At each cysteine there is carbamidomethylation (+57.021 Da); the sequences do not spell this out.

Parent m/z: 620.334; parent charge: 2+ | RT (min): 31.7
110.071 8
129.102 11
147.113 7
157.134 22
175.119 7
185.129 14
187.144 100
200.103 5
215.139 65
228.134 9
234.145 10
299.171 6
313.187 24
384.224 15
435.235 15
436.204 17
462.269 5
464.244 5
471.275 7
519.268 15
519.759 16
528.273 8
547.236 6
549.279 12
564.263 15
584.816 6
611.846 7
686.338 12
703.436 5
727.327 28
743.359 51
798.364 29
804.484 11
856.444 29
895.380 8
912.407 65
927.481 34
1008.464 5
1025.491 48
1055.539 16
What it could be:
1. ALQALGHNPYR, 99%
Formula: C55H86N18O15; Calculated monoisotopic mass: 1238.6520 Da; Share of listed intensity explained: 38%; Bonds covered: 9 of 10; Protein match: Lysine--tRNA ligase (lysS, A0AA86DXG0); Residues: 17-27; Taxon: Sulfurospirillum multivorans; Measured neutral mass: 1238.653 Da
Fragment annotation: imm H 110.07; a2+ 157.13; y1+ 175.12; b2+ 185.13; b3+ 313.19; b4+ 384.22; y3+ 435.24; y8++ 464.24; y9-NH3++ 519.76; y9++ 528.27; y4+ 549.28; y10++ 584.82; y5+ 686.34; y6+ 743.36; y7+ 856.44; y8+ 927.48; y9+ 1055.54
Apparently also in the isolation window: TLINAYQSDSK/2 at m/z 620.31, with y1+ 147.11; b2+ 215.14; y2+ 234.15; y4+ 436.20; y5+ 564.26; y6+ 727.33; y7+ 798.36; y8+ 912.41; y9+ 1025.49

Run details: Species listed for the study: Sulfurospirillum multivorans and Sulfurospirillum cavolei NBRC 109482. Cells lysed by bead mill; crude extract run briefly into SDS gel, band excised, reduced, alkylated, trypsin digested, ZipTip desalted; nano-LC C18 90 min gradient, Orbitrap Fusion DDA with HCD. Recorded for this sample: material: cells; extract: crude extract, short SDS gel cleanup. Cleaved with trypsin. Peptides were fragmented with HCD and the spectra were recorded on Orbitrap Fusion.